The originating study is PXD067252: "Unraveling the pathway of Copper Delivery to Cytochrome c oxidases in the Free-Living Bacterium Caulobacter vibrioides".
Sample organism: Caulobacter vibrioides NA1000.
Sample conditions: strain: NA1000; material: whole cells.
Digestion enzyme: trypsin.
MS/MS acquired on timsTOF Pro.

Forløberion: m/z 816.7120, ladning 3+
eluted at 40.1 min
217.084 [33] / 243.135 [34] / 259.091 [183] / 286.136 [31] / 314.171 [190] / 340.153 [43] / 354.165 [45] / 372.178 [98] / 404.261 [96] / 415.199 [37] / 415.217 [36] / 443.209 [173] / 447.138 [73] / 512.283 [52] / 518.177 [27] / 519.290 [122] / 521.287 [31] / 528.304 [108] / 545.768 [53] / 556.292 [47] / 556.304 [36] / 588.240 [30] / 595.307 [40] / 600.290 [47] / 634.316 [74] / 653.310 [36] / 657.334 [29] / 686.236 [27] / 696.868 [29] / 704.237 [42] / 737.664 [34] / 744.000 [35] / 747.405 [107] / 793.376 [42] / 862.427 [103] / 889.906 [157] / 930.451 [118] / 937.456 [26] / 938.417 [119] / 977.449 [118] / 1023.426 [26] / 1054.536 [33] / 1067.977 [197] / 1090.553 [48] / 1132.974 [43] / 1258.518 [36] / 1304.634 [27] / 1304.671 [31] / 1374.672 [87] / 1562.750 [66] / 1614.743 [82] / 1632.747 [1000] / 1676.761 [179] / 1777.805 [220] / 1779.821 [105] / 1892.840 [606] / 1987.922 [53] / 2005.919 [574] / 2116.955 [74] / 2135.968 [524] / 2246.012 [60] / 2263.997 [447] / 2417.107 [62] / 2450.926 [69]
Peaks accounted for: int(DT) 217.084, int(LE) 243.135, int(EE) 259.091, b3 314.171, int(LEE-18) 354.165, int(LEE) 372.178, y3 404.261, a4 415.217, b4 443.209, int(DTDD) 447.138, y4 519.290, a5 528.304, y9^2 545.768, b5 556.292, y10^2 595.307, y5 634.316, b6-18 653.310, y6 747.405, y7 862.427, y17-17^2 938.417, y8 977.449, y19^2 1067.977, y9 1090.553, y11 1304.634, y15 1676.761, y16 1777.805, y17 1892.840, y18-18 1987.922, y18 2005.919, y19-18 2116.955, y20-18 2246.012, y20 2263.997
Candidate peptides:
#1 ALEELDTDDAADVIDDLDDTKR - very high
PTMs: none; Monoisotopic mass: 2447.1187 Da; Mass error: -1.9 ppm; Protein: Magnesium transporter MgtE (CCNA_02256, A0A0H3CA80); Position in protein: 126-147; Protein's organism: Caulobacter vibrioides; Neutral mass: 2447.114 Da; Residues the ladder does not order: A1-L2, D8-A11, T20-R22